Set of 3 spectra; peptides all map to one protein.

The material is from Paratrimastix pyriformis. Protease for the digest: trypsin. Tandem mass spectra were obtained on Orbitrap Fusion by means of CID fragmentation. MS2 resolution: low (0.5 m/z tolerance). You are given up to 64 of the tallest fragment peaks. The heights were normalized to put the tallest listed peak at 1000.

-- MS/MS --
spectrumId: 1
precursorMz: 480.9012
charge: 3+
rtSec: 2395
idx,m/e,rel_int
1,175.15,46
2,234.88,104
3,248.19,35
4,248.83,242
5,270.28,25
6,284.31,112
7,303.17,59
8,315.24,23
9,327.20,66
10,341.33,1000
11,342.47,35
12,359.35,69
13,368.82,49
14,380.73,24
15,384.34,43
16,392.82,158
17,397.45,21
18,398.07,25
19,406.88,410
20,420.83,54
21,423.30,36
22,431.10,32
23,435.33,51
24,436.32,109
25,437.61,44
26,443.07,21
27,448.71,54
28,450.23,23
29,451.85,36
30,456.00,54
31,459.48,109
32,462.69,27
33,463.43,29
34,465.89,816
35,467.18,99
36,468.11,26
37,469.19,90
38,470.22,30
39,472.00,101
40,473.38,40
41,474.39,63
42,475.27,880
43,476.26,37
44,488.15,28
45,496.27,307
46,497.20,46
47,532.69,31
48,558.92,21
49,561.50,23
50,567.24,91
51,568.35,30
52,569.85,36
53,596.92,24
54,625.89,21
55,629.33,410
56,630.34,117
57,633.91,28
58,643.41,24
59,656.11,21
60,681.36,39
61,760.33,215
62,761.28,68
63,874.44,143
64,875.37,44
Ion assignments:
b4++ 341.33
p-H2O+++ 475.27
b5++ 406.88
y4 629.33
b2 496.27
b2++ 248.83
y5 760.33
y6 874.44
y4 iso1 630.34
b3++ 284.31
b3 567.24
b1 359.35
y5 iso1 761.28
y2 303.17
y1 175.15
b2 iso1 497.20
y6 iso1 875.37
y7++ 473.38
b4 681.36
b7++ 569.85
b3 iso1 568.35
b8++ 633.91
y5++ 380.73
y4++ 315.24
Peptide call: [+229.1629]-EHANMYYQR, near certain

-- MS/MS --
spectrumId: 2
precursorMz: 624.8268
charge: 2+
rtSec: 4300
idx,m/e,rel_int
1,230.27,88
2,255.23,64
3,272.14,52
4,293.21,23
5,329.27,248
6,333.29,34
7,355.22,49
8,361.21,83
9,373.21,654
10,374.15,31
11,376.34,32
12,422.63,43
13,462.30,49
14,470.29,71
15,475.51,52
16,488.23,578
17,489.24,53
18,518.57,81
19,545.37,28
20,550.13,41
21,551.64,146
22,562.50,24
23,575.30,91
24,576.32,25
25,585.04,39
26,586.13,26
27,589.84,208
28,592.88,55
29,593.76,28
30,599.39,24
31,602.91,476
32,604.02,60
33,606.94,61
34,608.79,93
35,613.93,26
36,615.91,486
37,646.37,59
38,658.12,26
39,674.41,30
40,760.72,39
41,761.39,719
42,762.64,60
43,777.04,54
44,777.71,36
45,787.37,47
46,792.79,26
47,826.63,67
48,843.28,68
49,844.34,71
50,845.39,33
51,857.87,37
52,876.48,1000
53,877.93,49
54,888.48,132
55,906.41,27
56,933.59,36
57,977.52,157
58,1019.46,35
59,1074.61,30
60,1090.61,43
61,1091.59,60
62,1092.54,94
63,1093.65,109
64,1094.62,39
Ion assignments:
b6 876.48
b5 761.39
y3 373.21
y4 488.23
p-H2O++ 615.91
b7 977.52
y8 888.48
b3 575.30
b1 361.21
y4-H2O 470.29
y2-NH3 255.23
b4 646.37
y4 iso1 489.24
y2 272.14
b2 462.30
y3-H2O 355.22
y7 787.37
a1 333.29
y3 iso1 374.15
y6 674.41
b8 1074.61
b3 iso1 576.32
Peptide call: [+229.1629]-MTLADDTPR, near certain

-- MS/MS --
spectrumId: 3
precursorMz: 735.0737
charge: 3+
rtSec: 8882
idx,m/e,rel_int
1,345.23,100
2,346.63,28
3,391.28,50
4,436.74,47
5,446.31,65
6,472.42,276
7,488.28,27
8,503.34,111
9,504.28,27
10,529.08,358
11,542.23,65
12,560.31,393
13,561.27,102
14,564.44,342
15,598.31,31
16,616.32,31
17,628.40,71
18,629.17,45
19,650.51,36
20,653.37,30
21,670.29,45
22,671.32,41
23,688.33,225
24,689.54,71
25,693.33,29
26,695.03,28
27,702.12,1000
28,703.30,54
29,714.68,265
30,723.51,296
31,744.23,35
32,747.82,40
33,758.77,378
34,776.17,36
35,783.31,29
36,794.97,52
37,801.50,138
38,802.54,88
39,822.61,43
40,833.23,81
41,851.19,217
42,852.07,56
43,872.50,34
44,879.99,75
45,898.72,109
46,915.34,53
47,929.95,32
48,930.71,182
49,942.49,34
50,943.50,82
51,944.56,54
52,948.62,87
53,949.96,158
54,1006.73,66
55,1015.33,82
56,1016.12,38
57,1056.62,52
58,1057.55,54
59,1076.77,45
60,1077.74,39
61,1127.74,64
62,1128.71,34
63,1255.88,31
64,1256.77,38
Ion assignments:
b12++ 702.12
y6 560.31
b13++ 758.77
b9++ 529.08
b10++ 564.44
b8++ 472.42
y7 688.33
b15++ 851.19
b18-H2O++ or b18-NH3++ 949.96
y8 801.50
y5 503.34
y6 iso1 561.27
y3 345.23
y8 iso1 802.54
y9 948.62
b8 943.50
b19++ 1015.33
b11++ 628.40
y4 446.31
b10 1127.74
b8 iso1 944.56
b9 1056.62
b14++ 822.61
b10 iso1 1128.71
b7 872.50
b4-H2O 598.31
b4 616.32
y5 iso1 504.28
Peptide call: [+229.1629]-IGDTGAQALAQFIQGGTGLR, near certain

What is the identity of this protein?
DENN (AEX-3) domain (PAPYR_1368, A0ABQ8UUY3).